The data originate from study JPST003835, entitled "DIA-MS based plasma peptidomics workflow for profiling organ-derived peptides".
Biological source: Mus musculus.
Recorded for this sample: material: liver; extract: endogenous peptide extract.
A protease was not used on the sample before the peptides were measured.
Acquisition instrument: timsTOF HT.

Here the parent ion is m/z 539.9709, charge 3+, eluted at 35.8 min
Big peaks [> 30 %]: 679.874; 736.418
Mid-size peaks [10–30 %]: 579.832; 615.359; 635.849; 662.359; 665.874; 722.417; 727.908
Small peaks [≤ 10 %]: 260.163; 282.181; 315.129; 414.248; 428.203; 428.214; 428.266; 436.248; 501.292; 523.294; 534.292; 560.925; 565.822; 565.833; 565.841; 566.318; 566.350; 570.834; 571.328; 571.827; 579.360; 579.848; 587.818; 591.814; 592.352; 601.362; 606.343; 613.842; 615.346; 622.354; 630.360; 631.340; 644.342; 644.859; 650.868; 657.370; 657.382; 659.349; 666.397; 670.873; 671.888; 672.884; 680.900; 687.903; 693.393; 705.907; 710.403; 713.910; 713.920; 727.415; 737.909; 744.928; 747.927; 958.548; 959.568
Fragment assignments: y2 260.163; b3 315.129; b4 428.214; b9²⁺ 523.294; precursor-NH3³⁺ 534.292; b10-H2O²⁺ 570.834; b10-NH3²⁺ 571.328; b10²⁺ 579.832; b11-H2O²⁺ 606.343; b11²⁺ 615.359; b12-H2O²⁺ 670.873; b12²⁺ 679.874; b13-H2O²⁺ 727.415; b13-NH3²⁺ 727.908; b13²⁺ 736.418; b8 958.548
Putative peptide: AQDIRKFVSLAELQ, almost certain
Mods: none | Molecular formula: C72H120N20O22 | Mass error: +1.4 ppm | Bond coverage: 8 of 13 | From protein: Epoxide hydrolase 1 (Ephx1, Q9D379) | Location: 442-455 | Measured neutral mass: 1616.891 Da